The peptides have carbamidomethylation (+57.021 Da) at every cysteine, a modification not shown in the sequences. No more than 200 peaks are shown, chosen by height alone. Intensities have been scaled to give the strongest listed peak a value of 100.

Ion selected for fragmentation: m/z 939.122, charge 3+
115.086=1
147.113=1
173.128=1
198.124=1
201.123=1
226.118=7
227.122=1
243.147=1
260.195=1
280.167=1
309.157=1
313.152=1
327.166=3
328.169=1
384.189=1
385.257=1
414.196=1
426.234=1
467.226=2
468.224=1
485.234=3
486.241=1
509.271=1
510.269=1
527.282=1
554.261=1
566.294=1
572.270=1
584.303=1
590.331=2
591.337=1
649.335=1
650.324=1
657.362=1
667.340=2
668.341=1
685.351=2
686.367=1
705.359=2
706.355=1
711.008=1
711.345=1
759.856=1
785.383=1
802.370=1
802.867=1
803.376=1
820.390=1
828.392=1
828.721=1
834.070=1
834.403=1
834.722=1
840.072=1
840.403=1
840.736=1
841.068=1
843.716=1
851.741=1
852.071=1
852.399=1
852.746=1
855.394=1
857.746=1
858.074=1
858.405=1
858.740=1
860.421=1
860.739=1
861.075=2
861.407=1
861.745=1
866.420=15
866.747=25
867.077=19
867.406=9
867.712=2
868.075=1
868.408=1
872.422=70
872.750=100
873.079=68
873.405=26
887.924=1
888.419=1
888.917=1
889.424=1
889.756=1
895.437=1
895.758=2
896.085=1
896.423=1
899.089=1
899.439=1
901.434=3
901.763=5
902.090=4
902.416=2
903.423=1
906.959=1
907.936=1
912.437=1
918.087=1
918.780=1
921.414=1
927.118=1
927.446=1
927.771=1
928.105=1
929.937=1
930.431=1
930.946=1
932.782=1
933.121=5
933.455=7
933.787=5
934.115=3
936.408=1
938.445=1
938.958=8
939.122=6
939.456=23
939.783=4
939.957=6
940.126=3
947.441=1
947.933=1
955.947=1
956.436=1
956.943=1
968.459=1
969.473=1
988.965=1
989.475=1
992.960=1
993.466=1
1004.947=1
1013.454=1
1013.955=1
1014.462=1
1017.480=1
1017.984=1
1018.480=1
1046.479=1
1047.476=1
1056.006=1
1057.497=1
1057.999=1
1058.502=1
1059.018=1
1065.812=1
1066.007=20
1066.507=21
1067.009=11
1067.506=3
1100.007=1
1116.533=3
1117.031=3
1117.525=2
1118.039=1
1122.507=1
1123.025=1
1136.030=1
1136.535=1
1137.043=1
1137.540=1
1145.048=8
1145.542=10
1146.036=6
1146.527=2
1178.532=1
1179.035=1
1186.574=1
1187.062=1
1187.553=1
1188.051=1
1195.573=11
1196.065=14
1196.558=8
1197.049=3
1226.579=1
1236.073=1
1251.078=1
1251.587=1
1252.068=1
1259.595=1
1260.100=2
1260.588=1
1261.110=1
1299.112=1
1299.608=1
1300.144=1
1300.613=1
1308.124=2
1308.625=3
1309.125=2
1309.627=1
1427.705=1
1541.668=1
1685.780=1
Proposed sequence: LSPQTGTPGTTAVSSNRNPEDDGCLLK
Estimated confidence: 90%
Calculated monoisotopic mass: 2814.3454 Da; Bonds covered: 16 of 26; Order not shown by the fragments: L1-S2, A12-V13, S14-N18, P19-E20, G23-L25
Marked peaks:
- 147.113: y1
- 173.128: a2
- 201.123: b2
- 260.195: y2
- 280.167: b3-18
- 309.157: int. PQT-18
- 313.152: int. SPQ
- 327.166: int. PQT
- 328.169: int. PQT isotope
- 384.189: int. PQTG
- 414.196: int. SPQT
- 426.234: b4
- 485.234: int. PQTGT
- 486.241: int. PQTGT isotope
- 509.271: b5-18
- 527.282: b5
- 566.294: b6-18
- 584.303: b6
- 590.331: y5
- 591.337: y5 isotope
- 667.340: b7-18
- 668.341: b7-18 isotope
- 685.351: b7
- 705.359: y6
- 802.370: y7-18
- 802.867: y14(2+)
- 820.390: y7
- 872.422: y25(3+)
- 872.750: y25(3+) isotope
- 873.079: y25(3+) 2nd isotope
- 887.924: y16(2+)
- 888.419: y16(2+) isotope
- 888.917: y16(2+) 2nd isotope
- 889.424: y16(2+) 3rd isotope
- 929.937: y17-17(2+)
- 930.431: y17-17(2+) isotope
- 933.121: precursor-18(3+)
- 933.455: precursor-18(3+) isotope
- 933.787: precursor-18(3+) 2nd isotope
- 934.115: precursor-18(3+) 3rd isotope
- 939.122: precursor(3+)
- 988.965: y18(2+)
- 989.475: y18(2+) isotope
- 1017.480: y19(2+)
- 1017.984: y19(2+) isotope
- 1018.480: y19(2+) 2nd isotope
- 1046.479: y9
- 1047.476: y9 isotope
- 1056.006: b21(2+)
- 1057.497: y20-17(2+)
- 1057.999: y20-17(2+) isotope
- 1058.502: y20-17(2+) 2nd isotope
- 1066.007: y20(2+)
- 1066.507: y20(2+) isotope
- 1067.009: y20(2+) 2nd isotope
- 1067.506: y20(2+) 3rd isotope
- 1116.533: y21(2+)
- 1117.031: y21(2+) isotope
- 1117.525: y21(2+) 2nd isotope
- 1136.030: y22-18(2+)
- 1136.535: y22-17(2+)
- 1137.043: y22-17(2+) isotope
- 1137.540: y22-17(2+) 2nd isotope
- 1145.048: y22(2+)
- 1145.542: y22(2+) isotope
- 1146.036: y22(2+) 2nd isotope
- 1195.573: y23(2+)
- 1196.065: y23(2+) isotope
- 1196.558: y23(2+) 2nd isotope
- 1251.078: y24-17(2+)
- 1251.587: y24-17(2+) isotope
- 1259.595: y24(2+)
- 1260.100: y24(2+) isotope
- 1299.112: y25-18(2+)
- 1299.608: y11-17
- 1300.613: y11-17 isotope
- 1308.124: y25(2+)
- 1308.625: y25(2+) isotope
- 1309.125: y25(2+) 2nd isotope
- 1309.627: y25(2+) 3rd isotope
- 1685.780: y15-18

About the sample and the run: Experimental condition: run type: standard. The method of fragmentation was HCD. Source: synthetic peptides.